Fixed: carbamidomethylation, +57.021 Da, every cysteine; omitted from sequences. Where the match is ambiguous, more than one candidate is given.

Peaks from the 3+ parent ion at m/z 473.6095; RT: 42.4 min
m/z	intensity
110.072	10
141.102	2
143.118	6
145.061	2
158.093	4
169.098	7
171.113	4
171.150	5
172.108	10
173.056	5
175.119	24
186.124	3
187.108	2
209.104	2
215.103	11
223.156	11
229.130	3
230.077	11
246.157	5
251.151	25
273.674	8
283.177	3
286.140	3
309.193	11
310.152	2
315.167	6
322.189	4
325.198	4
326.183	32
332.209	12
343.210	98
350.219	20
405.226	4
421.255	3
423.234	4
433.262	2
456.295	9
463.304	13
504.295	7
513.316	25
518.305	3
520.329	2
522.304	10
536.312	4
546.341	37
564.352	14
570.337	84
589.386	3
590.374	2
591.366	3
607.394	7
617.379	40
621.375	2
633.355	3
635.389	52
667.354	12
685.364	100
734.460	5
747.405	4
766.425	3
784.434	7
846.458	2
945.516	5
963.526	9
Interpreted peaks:
175.119 → y1 +R
246.157 → y2 +A
343.210 → y3 +P
172.108 → y3^2
456.295 → y4 +I
513.316 → y5 +G
570.337 → y6 +G
685.364 → y7 +D
784.434 → y8 +V
251.151 → b2 +HL
350.219 → b3 +V
463.304 → b4 +L
564.352 → b5 +T
635.389 → b6 +A
734.460 → b7 +V
963.526 → b10 +DGG
158.093 → y1-17
229.130 → y2-17
325.198 → y3-18
326.183 → y3-17
667.354 → y7-18
766.425 → y8-18
332.209 → b3-18
546.341 → b5-18
273.674 → b5-18^2
617.379 → b6-18
309.193 → b6-18^2
945.516 → b10-18
223.156 → a2
607.394 → a6
141.102 → internal PA-28
143.118 → internal AV-28
145.061 → internal DG-28
169.098 → internal PA
171.113 → internal AV
173.056 → internal DG
187.108 → internal VD-28
215.103 → internal VD
230.077 → internal DGG
286.140 → internal AVD
110.072 → imm. H
Plausible peptides:
1. HLVLTAVDGGIPAR: 99%
Modified residues: none
Calculated monoisotopic mass: 1417.8041 Da
Error: +1.8 ppm
Intensity explained: 90%
Measured neutral mass: 1417.807 Da
Residues the ladder does not order: H1-L2

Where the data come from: The analysed material came from Homo sapiens. Frag. method: HCD.